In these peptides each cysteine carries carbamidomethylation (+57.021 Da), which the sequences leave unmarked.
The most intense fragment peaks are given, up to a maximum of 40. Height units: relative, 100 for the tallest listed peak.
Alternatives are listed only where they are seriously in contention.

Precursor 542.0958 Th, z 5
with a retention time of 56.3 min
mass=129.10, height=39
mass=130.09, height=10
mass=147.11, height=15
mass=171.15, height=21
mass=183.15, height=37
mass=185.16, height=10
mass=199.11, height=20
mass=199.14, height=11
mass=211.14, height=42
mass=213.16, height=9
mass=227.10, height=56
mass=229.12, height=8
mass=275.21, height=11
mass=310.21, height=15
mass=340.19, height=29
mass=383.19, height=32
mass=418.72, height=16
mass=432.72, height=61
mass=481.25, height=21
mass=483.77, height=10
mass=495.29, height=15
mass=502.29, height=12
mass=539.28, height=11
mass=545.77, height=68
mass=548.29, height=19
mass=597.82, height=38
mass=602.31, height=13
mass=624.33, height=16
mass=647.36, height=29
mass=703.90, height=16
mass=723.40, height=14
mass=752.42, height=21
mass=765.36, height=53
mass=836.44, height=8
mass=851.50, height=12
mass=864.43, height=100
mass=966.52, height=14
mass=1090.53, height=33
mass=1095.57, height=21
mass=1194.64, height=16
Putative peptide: (carb)-GHRIEEVPELPLVVEDKVEGYKK
ID confidence: 99%
Mods: carbamylation on the N-terminus
Formula: C121H196N32O38
Mass error: +1.4 ppm
Protein match: Large ribosomal subunit protein uL4 (RPL4, P36578)
Organism: Homo sapiens
Residues the ladder does not order: G1-E6, G20-Y21
Fragment assignments:
- y1-H2O, 129.10
- y1-NH3, 130.09
- y1, 147.11
- int VV-CO, 171.15
- int LP-CO, 183.15
- int LV-CO, 185.16
- int PE-CO, 199.11
- int VV, 199.14
- int LP, 211.14
- int LV, 213.16
- int PE, 227.10
- int EV, 229.12
- y2, 275.21
- int PLV, 310.21
- int PEL, 340.19
- b6²⁺, 383.19
- b7²⁺, 432.72
- b8²⁺, 481.25
- y8²⁺, 483.77
- y4, 495.29
- y9-H2O²⁺, 539.28
- b9²⁺, 545.77
- y9²⁺, 548.29
- y10²⁺, 597.82
- b10²⁺, 602.31
- y5, 624.33
- y11²⁺, 647.36
- y12²⁺, 703.90
- y6, 723.40
- y13²⁺, 752.42
- b6, 765.36
- a7, 836.44
- y7, 851.50
- b7, 864.43
- y8, 966.52
- b9, 1090.53
- y9, 1095.57
- y10, 1194.64

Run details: Sample origin: Homo sapiens. Recorded for this sample: clinical group: histologically normal; time: fetal; material: ovary; extract: basic reversed-phase peptide fractionation; method: basic reversed-phase fractionation, LTQ Orbitrap Elite; fraction: 06. The digesting enzyme was trypsin. How were the ions fragmented? By HCD.